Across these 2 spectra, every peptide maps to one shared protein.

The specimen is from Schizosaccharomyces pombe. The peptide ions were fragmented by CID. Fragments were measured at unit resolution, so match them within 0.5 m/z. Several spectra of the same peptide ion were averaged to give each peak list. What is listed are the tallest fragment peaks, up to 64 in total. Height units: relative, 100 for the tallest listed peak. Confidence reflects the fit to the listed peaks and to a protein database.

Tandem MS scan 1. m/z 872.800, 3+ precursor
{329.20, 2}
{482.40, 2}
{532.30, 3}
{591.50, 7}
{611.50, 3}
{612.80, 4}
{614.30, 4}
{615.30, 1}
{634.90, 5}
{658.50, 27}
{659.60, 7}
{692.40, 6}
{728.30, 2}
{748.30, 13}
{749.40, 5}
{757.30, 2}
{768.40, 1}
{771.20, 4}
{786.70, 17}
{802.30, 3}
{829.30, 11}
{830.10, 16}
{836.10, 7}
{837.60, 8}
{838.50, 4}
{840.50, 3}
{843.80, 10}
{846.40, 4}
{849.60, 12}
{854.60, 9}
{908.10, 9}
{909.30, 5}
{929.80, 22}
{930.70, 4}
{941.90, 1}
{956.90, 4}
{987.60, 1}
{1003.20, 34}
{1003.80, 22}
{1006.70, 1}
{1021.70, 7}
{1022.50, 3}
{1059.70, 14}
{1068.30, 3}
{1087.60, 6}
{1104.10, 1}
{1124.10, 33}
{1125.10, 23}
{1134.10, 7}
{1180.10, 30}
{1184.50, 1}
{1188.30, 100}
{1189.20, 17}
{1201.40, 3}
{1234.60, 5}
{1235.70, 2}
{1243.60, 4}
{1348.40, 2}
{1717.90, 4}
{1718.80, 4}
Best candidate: LQQELFISYLISC(cam)LHIPSTTPR [confident, 99%]
Peak assignments:
591.50,y10++
634.90,y11++
658.50,y6
659.60,y6 isotope
748.30,y13++
786.70,y20-H2O+++
829.30,y14++ or y21-H2O+++
854.60,b7-H2O
929.80,y16++
1003.20,y17++
1021.70,y9
1059.70,y18++
1124.10,y19++
1188.30,y20++

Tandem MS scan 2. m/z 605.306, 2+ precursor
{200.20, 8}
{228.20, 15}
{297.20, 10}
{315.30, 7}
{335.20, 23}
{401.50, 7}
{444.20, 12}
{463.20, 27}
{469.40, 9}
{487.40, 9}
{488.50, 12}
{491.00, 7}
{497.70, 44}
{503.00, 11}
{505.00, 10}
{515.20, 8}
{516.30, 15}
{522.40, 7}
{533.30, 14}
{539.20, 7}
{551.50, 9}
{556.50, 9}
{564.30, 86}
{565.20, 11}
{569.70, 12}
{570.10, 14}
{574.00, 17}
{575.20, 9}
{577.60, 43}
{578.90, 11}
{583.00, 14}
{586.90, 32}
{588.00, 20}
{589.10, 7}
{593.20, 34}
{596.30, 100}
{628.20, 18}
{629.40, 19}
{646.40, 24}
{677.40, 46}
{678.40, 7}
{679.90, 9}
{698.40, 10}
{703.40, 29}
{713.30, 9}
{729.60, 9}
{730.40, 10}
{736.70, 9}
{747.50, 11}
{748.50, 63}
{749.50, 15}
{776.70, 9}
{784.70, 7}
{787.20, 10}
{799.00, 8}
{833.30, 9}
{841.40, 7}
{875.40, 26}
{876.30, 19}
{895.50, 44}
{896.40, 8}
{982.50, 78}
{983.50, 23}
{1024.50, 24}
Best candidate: NLSFAITQC(cam)R [confident, 99%]
Peak assignments:
200.20,a2
228.20,b2
297.20,b3-H2O
315.30,b3
335.20,y2
444.20,b4-H2O
463.20,y3
515.20,b5-H2O
516.30,b5-NH3
533.30,b5
564.30,y4
565.20,y4 isotope
596.30,parent-H2O++
629.40,b6-NH3
646.40,b6
677.40,y5
678.40,y5 isotope
730.40,b7-NH3 or y6-H2O
747.50,b7
748.50,y6
749.50,y6 isotope
875.40,b8
895.50,y7
896.40,y7 isotope
982.50,y8
983.50,y8 isotope

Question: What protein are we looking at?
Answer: Uncharacterized protein C211.03 (SPBC211.03c, Q9P7R8).

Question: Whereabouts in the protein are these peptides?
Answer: NLSFAITQCR (152-161), LQQELFISYLISCLHIPSTTPR (377-398).

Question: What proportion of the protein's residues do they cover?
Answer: Residues covered: 32; residues in the protein: 1462; coverage: 2%.